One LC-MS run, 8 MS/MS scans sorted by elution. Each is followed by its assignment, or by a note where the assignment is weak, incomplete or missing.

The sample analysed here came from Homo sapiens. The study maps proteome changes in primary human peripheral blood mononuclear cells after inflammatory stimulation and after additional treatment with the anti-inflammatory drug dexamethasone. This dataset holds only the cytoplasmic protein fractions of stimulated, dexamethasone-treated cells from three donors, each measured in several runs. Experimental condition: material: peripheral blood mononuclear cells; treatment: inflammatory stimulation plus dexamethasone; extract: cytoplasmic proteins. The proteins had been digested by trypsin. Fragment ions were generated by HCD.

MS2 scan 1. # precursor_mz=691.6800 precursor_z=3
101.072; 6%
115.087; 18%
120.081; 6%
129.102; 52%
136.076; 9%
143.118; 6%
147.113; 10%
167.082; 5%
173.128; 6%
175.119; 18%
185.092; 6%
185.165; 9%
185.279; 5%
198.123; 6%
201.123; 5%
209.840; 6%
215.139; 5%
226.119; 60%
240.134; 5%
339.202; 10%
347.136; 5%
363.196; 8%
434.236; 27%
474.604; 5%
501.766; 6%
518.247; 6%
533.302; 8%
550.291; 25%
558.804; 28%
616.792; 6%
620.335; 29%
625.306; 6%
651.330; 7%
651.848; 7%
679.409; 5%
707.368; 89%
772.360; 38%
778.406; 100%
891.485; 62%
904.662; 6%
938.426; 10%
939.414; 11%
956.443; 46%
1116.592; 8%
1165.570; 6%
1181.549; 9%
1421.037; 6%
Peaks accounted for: immonium Q 101.072, internal-PS-H2O 167.082, y1 175.119, internal-PS 185.092, internal-PQ-CO 198.123, internal-PQ 226.119, internal-PQL 339.202, y3 363.196, y4 434.236, y10-NH3²⁺ 501.766, b10-H2O²⁺ 518.247, y5 533.302, y11-NH3²⁺ 550.291, y11²⁺ 558.804, y6 620.335, b6-H2O 625.306, y7 707.368, b7 772.360, y8 778.406, y9 891.485, b9-H2O 938.426, b9-NH3 939.414, b9 956.443, y11 1116.592, b11 1181.549
Proposed sequence: KANNSQEPSPQLASSVASTR selected as M+1
Estimated confidence: 90%

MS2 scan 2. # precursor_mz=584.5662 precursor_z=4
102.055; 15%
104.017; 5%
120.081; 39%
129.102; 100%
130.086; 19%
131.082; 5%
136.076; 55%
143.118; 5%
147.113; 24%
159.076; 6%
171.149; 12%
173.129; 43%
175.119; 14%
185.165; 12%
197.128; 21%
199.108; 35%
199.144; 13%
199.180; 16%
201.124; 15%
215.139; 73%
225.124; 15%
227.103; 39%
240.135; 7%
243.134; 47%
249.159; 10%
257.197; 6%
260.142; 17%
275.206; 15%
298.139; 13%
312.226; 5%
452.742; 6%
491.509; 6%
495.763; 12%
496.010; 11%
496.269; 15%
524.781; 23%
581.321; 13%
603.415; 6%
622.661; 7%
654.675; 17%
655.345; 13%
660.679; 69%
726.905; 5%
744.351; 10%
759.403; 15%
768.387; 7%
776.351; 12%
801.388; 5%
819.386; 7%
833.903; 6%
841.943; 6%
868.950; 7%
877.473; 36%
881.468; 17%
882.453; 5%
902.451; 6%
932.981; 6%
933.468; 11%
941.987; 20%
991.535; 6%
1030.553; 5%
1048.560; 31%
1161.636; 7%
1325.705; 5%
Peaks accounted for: a1 102.055, y1-H2O 129.102, y1-NH3 130.086, internal-GT-CO 131.082, immonium Y 136.076, y1 147.113, internal-GT 159.076, internal-TV-CO 173.129, internal-PE-CO 199.108, internal-TV 201.124, a2 215.139, b2-H2O 225.124, internal-PE 227.103, b2 243.134, y2-H2O 257.197, y2 275.206, internal-PEA 298.139, y18⁴⁺ 495.763, y18⁴⁺ iso1 496.010, y9²⁺ 496.269, y10²⁺ 524.781, y11²⁺ 581.321, y5 603.415, y18³⁺ 660.679, y13²⁺ 726.905, y15²⁺ 841.943, y16-NH3²⁺ 868.950, y16²⁺ 877.473, y17-H2O²⁺ 932.981, y17-NH3²⁺ 933.468, y17²⁺ 941.987, y9 991.535, y10-H2O 1030.553, y10 1048.560, y11 1161.636
Proposed sequence: ELIPEATEKYLGGTDDTVKKK
Estimated confidence: 99%

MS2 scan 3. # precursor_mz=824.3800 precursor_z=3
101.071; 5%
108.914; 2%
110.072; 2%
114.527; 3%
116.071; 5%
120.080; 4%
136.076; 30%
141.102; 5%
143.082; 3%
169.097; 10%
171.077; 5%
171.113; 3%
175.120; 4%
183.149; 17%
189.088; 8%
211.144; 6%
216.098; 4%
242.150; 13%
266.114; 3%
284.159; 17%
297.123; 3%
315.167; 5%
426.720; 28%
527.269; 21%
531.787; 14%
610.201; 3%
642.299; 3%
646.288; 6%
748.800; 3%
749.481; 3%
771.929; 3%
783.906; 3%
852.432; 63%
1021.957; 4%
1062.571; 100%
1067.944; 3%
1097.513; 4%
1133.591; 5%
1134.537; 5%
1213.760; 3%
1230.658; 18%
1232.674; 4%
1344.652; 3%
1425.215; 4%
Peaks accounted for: immonium Q 101.071, immonium H 110.072, immonium Y 136.076, internal-PA-CO 141.102, internal-PA 169.097, b2-H2O 171.077, y1 175.120, internal-PL-CO 183.149, b2 189.088, internal-PL 211.144, b3-H2O 284.159, y7²⁺ 426.720, y4 527.269, y9²⁺ 531.787, y5 642.299, y7 852.432, y9 1062.571, y11 1230.658
Proposed sequence: STLQ[Deamidated]DSDEYSNPAPLPLDQHSR
Estimated confidence: 45%
Not ruled out: STLQDSDEYSN[Deamidated]PAPLPLDQHSR (prob. 35%); STLQDSDEYSNPAPLPLDQHSR selected as M+1 (prob. 5%)

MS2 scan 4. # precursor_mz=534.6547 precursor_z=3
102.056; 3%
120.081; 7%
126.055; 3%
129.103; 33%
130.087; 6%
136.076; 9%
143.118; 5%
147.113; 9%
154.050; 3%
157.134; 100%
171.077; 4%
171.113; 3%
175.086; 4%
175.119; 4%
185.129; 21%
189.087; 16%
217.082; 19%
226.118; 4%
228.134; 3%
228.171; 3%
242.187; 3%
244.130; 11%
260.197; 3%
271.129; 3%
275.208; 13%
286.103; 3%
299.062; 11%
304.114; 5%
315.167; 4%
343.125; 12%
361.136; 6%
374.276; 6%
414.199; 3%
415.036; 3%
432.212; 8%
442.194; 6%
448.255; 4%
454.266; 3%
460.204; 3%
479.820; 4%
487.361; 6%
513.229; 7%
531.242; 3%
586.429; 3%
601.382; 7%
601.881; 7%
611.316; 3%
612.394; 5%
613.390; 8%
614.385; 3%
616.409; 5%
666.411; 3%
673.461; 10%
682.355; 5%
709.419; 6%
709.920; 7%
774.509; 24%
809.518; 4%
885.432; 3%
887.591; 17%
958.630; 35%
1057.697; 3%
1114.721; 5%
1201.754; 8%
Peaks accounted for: immonium E 102.056, y1-H2O 129.103, y1-NH3 130.087, internal-VA-CO 143.118, y1 147.113, a2 157.134, internal-TS-H2O 171.077, internal-VA 171.113, b2 185.129, internal-TS 189.087, internal-SE 217.082, internal-SGV-H2O 226.118, internal-GVA 228.134, internal-VK 228.171, internal-SGV 244.130, y2 275.208, internal-SES-H2O 286.103, internal-SES 304.114, internal-SGVA 315.167, internal-SESG 361.136, y3 374.276, y9²⁺ 479.820, y4 487.361, y5 586.429, y12²⁺ 601.382, y12²⁺ iso1 601.881, y6 673.461, y14²⁺ 709.419, y14²⁺ iso1 709.920, y7 774.509, y8 887.591, y9 958.630, y10 1057.697, y11 1114.721, y12 1201.754
Proposed sequence: AISESGVALTSVLVKK
Estimated confidence: 99%

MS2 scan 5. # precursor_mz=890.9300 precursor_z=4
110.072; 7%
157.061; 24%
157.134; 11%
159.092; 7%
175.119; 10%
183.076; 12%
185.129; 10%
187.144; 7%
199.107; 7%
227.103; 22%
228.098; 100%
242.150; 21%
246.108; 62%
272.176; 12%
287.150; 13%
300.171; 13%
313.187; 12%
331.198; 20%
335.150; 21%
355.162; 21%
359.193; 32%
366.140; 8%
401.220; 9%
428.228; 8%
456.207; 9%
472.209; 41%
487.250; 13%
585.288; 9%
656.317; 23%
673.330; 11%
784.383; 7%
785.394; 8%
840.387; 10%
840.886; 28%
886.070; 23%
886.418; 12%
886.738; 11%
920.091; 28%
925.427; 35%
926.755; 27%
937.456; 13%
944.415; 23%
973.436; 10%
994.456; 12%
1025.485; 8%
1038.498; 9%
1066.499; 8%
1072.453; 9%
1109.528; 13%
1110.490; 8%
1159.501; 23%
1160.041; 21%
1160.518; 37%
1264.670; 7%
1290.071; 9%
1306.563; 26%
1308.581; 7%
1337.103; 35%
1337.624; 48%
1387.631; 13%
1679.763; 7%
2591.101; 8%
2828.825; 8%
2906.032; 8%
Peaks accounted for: immonium H 110.072, b2-H2O 157.061, internal-AL-CO 157.134, immonium W 159.092, y1 175.119, internal-AL 185.129, internal-TP 199.107, internal-PE 227.103, b3-H2O 228.098, internal-LQ 242.150, b3 246.108, internal-WL-CO 272.176, internal-WL 300.171, internal-ALQ 313.187, a4 331.198, y2 335.150, internal-PEQ 355.162, b4 359.193, internal-LQW 428.228, internal-TPEQ 456.207, y3 472.209, b5 487.250, y4 585.288, y5 656.317, b6 673.330, y6 784.383, y13²⁺ 840.387, y13²⁺ iso1 840.886, precursor-NH3⁴⁺ 886.418, y23³⁺ 925.427, y7 944.415, y15²⁺ 973.436, y18²⁺ 1109.528, y9 1159.501, y19²⁺ 1160.041, y10 1306.563, y22²⁺ 1337.103, y23²⁺ 1387.631, y13 1679.763
Proposed sequence: SSALQWLTPEQTSGKEHPYLFSQC[Carbamidomethyl]QAIHC[Carbamidomethyl]R selected as M+1
Estimated confidence: 90%

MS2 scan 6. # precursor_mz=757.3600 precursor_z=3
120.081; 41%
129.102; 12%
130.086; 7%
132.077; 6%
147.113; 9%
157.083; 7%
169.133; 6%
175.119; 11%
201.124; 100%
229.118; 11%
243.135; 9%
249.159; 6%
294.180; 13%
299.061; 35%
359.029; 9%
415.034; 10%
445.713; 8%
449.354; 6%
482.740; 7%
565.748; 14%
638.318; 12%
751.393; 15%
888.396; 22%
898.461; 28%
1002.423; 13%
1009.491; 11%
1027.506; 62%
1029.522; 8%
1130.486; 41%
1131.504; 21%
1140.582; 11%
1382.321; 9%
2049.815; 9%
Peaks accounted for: immonium F 120.081, y1-H2O 129.102, y1-NH3 130.086, y1 147.113, a2 201.124, b2 229.118, internal-LE 243.135, y2 294.180, b9²⁺ 565.748, y5 638.318, y6 751.393, b7 888.396, y7 898.461, b8 1002.423, y8-H2O 1009.491, y8 1027.506, b9 1130.486, y9 1140.582
Proposed sequence: DLEDRVC[Carbamidomethyl]NQIEFLNTEFK
Estimated confidence: 99%

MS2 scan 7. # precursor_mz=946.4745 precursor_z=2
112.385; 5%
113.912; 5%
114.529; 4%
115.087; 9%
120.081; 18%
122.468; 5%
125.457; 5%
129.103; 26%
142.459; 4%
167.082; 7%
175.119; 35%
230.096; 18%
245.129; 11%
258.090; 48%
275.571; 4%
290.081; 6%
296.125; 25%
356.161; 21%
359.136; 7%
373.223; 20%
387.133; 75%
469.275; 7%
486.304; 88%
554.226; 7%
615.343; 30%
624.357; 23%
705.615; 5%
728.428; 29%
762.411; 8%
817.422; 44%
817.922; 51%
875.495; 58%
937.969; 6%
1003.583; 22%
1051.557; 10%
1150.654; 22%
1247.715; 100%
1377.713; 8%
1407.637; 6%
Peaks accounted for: immonium F 120.081, y1 175.119, internal-PC[Carbamidomethyl]-CO 230.096, internal-FP 245.129, internal-PC[Carbamidomethyl] 258.090, internal-C[Carbamidomethyl]E 290.081, b3 356.161, internal-PFK 373.223, internal-PC[Carbamidomethyl]E 387.133, y4-NH3 469.275, y4 486.304, y5 615.343, y10²⁺ 624.357, y6 728.428, internal-PFKFLE 762.411, y13²⁺ 817.422, y13²⁺ iso1 817.922, y7 875.495, precursor-NH3²⁺ 937.969, y8 1003.583, y9 1150.654, y10 1247.715
Proposed sequence: [Gln->pyro-Glu]-QFPC[Carbamidomethyl]EPFKFLEPTLR
Estimated confidence: 99%

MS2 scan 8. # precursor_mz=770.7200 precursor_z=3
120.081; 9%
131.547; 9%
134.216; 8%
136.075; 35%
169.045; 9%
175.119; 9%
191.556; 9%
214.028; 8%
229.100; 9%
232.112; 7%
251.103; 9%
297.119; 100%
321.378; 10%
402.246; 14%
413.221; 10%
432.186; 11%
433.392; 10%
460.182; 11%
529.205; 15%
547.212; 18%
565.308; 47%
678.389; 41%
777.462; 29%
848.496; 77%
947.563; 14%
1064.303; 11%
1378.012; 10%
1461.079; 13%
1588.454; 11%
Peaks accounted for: immonium Y 136.075, y1 175.119, internal-PM 229.100, internal-YS 251.103, b3-H2O 297.119, y4 402.246, internal-PMAI 413.221, b4-H2O 460.182, b5-H2O 547.212, y5 565.308, y6 678.389, y7 777.462, y8 848.496, y9 947.563
Proposed sequence: Q[Deamidated]GQYSPMAIEEQVAVIYAGVR
Estimated confidence: 65%
Not ruled out: QGQYSPMAIEEQ[Deamidated]VAVIYAGVR (prob. 15%); QGQ[Deamidated]YSPMAIEEQVAVIYAGVR (prob. 5%)
The doubt is over which residue is modified.